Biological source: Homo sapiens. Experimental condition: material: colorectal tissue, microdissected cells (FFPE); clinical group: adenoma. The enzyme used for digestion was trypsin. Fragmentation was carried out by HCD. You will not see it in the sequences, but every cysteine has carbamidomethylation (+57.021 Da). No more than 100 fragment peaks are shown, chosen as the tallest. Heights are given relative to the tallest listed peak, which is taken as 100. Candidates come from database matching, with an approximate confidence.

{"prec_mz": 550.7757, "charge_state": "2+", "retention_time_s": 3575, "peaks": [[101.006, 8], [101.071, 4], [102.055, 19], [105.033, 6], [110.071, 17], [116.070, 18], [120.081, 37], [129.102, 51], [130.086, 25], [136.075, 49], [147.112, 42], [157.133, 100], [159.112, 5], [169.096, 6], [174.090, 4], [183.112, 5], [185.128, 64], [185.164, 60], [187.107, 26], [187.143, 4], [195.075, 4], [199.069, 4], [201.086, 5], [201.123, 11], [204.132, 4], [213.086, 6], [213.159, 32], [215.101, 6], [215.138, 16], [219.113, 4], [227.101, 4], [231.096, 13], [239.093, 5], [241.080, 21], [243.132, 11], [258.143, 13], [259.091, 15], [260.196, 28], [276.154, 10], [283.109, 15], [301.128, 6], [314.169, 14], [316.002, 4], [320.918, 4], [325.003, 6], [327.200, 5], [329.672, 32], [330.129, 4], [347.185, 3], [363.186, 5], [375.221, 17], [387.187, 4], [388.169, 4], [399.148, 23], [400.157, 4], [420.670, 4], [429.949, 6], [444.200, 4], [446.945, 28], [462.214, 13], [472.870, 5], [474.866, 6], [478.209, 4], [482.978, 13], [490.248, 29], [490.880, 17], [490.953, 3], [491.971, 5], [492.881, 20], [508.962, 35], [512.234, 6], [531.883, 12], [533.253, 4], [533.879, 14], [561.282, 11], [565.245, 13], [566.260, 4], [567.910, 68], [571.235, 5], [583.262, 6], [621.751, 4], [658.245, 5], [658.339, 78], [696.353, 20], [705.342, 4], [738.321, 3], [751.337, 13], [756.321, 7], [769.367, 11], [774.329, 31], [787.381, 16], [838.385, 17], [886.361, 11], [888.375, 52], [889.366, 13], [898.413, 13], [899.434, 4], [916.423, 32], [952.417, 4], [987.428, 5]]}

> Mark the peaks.
  147.112 y1+
  260.196 y2+
  375.221 y3+
  490.248 y4+
  561.282 y5+
  658.339 y6+
  329.672 y6++
  787.381 y7+
  916.423 y8+
  185.128 b2+
  314.169 b3+
  129.102 y1-H2O+
  130.086 y1-NH3+
  769.367 y7-H2O+
  898.413 y8-H2O+
  157.133 a2+
  399.148 internal PAN(+0.98)D
  512.234 internal PAN(+0.98)DI
  102.055 immonium E

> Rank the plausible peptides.
ALEEPAN(+0.98)DIK
How sure: confident

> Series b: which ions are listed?
b2 and b3.